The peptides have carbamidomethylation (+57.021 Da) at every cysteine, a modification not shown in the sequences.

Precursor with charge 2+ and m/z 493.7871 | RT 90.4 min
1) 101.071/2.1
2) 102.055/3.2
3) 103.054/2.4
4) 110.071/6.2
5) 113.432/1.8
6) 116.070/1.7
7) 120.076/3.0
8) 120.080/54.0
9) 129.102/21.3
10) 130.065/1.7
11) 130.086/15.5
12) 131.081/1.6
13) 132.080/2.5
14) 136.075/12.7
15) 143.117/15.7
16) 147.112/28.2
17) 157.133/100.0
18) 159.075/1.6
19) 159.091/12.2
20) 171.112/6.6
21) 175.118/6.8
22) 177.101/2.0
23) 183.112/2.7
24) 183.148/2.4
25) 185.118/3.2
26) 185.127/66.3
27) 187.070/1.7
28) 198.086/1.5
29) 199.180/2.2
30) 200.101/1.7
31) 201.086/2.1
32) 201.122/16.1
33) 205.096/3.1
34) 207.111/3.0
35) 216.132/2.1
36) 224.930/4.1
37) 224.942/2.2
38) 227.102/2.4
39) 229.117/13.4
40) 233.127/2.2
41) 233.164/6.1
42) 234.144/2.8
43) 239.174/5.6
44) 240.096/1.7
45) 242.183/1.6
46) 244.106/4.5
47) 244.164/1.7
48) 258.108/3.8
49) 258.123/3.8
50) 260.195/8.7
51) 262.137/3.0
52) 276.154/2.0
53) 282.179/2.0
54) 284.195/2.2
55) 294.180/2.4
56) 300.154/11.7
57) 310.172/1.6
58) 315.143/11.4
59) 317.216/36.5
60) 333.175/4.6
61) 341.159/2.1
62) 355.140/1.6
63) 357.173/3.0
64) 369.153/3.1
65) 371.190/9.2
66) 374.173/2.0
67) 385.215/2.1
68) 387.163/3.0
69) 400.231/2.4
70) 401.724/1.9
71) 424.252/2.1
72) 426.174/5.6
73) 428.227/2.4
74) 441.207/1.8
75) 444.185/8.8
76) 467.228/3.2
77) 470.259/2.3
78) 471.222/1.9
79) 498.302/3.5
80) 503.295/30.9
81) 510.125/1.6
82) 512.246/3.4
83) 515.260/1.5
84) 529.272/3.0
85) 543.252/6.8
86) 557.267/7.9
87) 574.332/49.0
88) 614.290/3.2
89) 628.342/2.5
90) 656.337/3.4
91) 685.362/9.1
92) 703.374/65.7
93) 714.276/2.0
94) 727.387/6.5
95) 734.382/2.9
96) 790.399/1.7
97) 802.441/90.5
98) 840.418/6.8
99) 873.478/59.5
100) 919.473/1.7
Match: LAVEAWGLK
Certainty: 99%
Theoretical neutral mass: 985.5597 Da
Precursor error: -0.0 ppm
Intensity explained: 73%
Bond coverage: 8 of 8
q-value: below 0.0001
Residues whose order the peaks leave open: none
Assigned peaks: 102.055 = imm(E), 129.102 = y_1-H2O, 130.086 = y_1-NH3, 143.117 = internal AV-CO, 147.112 = y_1, 157.133 = a_2, 159.091 = imm(W), 171.112 = internal AV, 185.127 = b_2, 201.086 = internal EA, 201.122 = internal VE-CO, 229.117 = internal VE, 242.183 = y_2-H2O, 244.106 = internal WG, 258.123 = internal AW, 260.195 = y_2, 284.195 = b_3, 300.154 = internal AVE, 315.143 = internal AWG, 317.216 = y_3, 369.153 = internal EAW-H2O, 371.190 = internal AVEA, 387.163 = internal EAW, 401.724 = y_7++, 428.227 = internal AWGL, 444.185 = internal EAWG, 503.295 = y_4, 574.332 = y_5, 685.362 = y_6-H2O, 703.374 = y_6, 802.441 = y_7, 873.478 = y_8

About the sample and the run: Sample conditions: organism: Arabidopsis thaliana; strain: Col-0; material: purified chloroplasts from rosette leaves; time: about 9 weeks after sowing; medium: potting mix, short day (10 h light); extract: PreOmics iST lysis, S-trap tryptic digest. The proteins had been digested by trypsin. MS/MS on Q Exactive HF, fragmentation by HCD.